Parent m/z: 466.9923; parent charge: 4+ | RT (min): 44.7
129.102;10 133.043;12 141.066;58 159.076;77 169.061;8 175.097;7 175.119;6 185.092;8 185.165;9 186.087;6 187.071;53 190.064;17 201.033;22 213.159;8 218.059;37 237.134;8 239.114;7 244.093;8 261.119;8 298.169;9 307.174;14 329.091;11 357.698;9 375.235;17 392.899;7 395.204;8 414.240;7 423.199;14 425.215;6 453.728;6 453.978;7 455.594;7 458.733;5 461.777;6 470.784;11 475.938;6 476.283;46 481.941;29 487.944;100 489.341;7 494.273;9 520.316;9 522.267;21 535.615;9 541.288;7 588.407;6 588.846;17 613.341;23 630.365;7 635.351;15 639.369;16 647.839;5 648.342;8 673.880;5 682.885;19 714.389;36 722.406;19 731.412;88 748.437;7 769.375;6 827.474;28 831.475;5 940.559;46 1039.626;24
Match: GQGC[Carbamidomethyl]PSTHVLLTHTISR via the M+1 peak
Estimated probability: 0.75
Competing matches: GQ[Deamidated]GC[Carbamidomethyl]PSTHVLLTHTISR [0.15]
The extra dalton could be deamidation or an isotope peak.
Precursor neutral mass: 1863.940 Da (M+1 peak)
What each peak is, taking the likeliest candidate:
129.102;10[?] 133.043;12[imm C(cam)] 141.066;58[?] 159.076;77[?] 169.061;8[b2-NH3] 175.097;7[?] 175.119;6[y1] 185.092;8[int. PS] 185.165;9[int. VL-CO] 186.087;6[b2] 187.071;53[?] 190.064;17[int. GC[Carbamidomethyl]-CO] 201.033;22[?] 213.159;8[int. VL] 218.059;37[int. GC[Carbamidomethyl]] 237.134;8[int. HV] 239.114;7[int. TH] 244.093;8[?] 261.119;8[?] 298.169;9[y5-H2O^2+] 307.174;14[y5^2+] 329.091;11[?] 357.698;9[y6^2+] 375.235;17[y3] 392.899;7[y10^3+] 395.204;8[?] 414.240;7[y7^2+] 423.199;14[int. PSTH] 425.215;6[int. STHV] 453.728;6[?] 453.978;7[?] 455.594;7[y12^3+] 458.733;5[?] 461.777;6[y8-H2O^2+] 470.784;11[y8^2+] 475.938;6[?] 476.283;46[y4] 481.941;29[?] 487.944;100[y13^3+] 489.341;7[?] 494.273;9[?] 520.316;9[y9^2+] 522.267;21[int. PSTHV] 535.615;9[?] 541.288;7[y14^3+] 588.407;6[?] 588.846;17[y10^2+] 613.341;23[y5] 630.365;7[y11-H2O^2+] 635.351;15[int. PSTHVL] 639.369;16[y11^2+] 647.839;5[?] 648.342;8[?] 673.880;5[y12-H2O^2+] 682.885;19[y12^2+] 714.389;36[y6] 722.406;19[y13-H2O^2+] 731.412;88[y13^2+] 748.437;7[?] 769.375;6[?] 827.474;28[y7] 831.475;5[?] 940.559;46[y8] 1039.626;24[y9]

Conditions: Organism(s): Homo sapiens. Experimental condition: strain: A549; material: cells; treatment: TNF-alpha; extract: FLAG-TNF receptor complex pull-down, in-gel digestion; method: SILAC labelling; fraction: 1. The peptides come from proteins digested with trypsin. Fragmented by HCD.